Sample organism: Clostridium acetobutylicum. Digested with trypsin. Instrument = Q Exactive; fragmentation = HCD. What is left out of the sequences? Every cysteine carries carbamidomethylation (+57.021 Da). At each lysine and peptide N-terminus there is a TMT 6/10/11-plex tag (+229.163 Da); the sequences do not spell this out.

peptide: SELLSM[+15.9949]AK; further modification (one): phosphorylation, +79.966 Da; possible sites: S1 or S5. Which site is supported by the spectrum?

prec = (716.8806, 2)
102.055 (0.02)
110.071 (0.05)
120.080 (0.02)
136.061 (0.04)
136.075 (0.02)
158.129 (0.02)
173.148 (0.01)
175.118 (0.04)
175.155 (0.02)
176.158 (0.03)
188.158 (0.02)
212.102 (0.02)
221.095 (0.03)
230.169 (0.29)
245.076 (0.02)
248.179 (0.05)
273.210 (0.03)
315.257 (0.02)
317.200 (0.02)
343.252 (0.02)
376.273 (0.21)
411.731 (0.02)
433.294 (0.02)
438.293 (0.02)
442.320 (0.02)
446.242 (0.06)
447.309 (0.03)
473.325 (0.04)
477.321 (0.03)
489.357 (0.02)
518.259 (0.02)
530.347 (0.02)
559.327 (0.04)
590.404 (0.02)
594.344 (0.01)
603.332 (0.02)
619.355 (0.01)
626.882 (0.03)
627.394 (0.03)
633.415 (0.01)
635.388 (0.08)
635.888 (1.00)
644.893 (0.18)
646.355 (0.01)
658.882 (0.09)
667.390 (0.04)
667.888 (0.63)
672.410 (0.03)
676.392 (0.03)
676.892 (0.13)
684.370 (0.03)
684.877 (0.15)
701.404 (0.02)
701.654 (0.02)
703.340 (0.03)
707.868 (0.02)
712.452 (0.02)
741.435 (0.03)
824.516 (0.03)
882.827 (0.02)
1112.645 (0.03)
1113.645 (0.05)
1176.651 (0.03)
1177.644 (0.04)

The modified site is S5, giving SELLS[+79.9663]M[+15.9949]AK. There is a fit between b2 at 446.242, b3 at 559.327 and b4 at 672.410 and S5, and none between b2 at 446.242, b3 at 559.327 and b4 at 672.410 and S1.

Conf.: 0.99
Peak assignments:
E immonium 102.055
tag ion 230.169
b1 317.200
y1 376.273
b2 446.242
y2 447.309
y3-CH4SO 530.347
b3 559.327
y3 594.344
p-H3PO4++ 667.888
b4 672.410
p-CH4SO++ 684.877
p-H2O++ 707.868
b5-H3PO4 741.435